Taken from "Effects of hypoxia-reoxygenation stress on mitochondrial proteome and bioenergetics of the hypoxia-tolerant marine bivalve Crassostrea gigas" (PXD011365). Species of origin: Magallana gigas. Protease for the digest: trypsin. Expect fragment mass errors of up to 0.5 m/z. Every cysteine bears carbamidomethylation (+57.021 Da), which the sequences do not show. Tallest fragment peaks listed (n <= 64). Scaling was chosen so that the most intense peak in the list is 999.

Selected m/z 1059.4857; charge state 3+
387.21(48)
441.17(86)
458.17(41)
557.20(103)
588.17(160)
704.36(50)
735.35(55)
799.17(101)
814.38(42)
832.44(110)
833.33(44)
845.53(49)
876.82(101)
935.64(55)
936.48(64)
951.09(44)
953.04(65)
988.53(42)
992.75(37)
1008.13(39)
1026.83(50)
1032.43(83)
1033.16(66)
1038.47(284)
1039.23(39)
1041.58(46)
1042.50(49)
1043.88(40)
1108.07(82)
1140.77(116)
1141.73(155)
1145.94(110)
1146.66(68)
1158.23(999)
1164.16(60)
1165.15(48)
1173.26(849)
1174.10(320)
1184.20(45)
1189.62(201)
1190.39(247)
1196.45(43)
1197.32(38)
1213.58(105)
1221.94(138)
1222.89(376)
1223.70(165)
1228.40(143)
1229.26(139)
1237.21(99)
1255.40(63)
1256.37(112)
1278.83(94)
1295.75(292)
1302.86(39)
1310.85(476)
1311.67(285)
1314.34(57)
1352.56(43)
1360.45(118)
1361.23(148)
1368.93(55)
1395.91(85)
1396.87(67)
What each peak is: 951.09 -> y17++, 1173.26 -> y21++, 1237.21 -> y22++ +Q, 1310.85 -> y23++ +F, 1360.45 -> y24++ +V, 1395.91 -> y25++ +A, 387.21 -> b3 +CPE, 458.17 -> b4 +A, 557.20 -> b5 +V, 704.36 -> b6 +F, 832.44 -> b7 +Q, 1164.16 -> y21-H2O++, 814.38 -> b7-H2O, 988.53 -> a9, 833.33 -> b7 M+1
Peptide: CPEAVFQPSFLGM[+15.9949]ESSGIHETTYNSIMK
Estimated confidence: leaning, 65%
Other contenders: CPEAVFQPSFLGMESSGIHETTYNSIM[+15.9949]K, doubtful, 25%
Positional isomers that this scan does not fully resolve.
Neutral mass: 3175.435 Da